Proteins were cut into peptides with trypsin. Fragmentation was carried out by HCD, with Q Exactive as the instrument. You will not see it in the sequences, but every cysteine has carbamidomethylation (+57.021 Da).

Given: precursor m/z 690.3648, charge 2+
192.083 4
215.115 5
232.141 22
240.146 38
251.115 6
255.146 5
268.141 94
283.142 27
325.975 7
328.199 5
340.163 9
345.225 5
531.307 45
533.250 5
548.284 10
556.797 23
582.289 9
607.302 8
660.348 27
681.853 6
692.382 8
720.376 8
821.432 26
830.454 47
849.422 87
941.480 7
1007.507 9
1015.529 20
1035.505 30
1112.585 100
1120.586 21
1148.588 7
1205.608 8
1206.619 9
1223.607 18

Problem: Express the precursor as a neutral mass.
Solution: 1378.715 Da [(m/z − 1.00728) × 2].

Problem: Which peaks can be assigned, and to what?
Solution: 232.14: y(2), 345.23: y(3), 531.31: y(4), 660.35: y(5), 830.45: y(7), 1015.53: y(9), 1112.59: y(10), 556.80: y(10)^2, 268.14: b(2), 720.38: b(7), 849.42: b(8), 1035.51: b(9), 1148.59: b(10), 1205.61: b(11), 215.12: y(2)-NH3, 328.20: y(3)-NH3, 941.48: y(8)-NH3, 548.28: y(10)-NH3^2, 251.12: b(2)-NH3, 533.25: b(5)-NH3, 240.15: a(2), 692.38: a(7), 821.43: a(8), 1007.51: a(9), 1120.59: a(10), 681.85: precursor-NH3^2, 283.14: int. PGQ, 340.16: int. PGQG, 582.29: int. PGQGLE, 1206.62: b(11)+i

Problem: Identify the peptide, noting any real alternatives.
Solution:
* (pyro)-QRPGQGLEWIGR 0.99

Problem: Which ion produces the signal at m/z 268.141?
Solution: What appears at m/z 268.141 is b(2), namely the first 2 residues (QR), charge 1+.

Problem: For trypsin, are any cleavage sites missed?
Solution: No, none.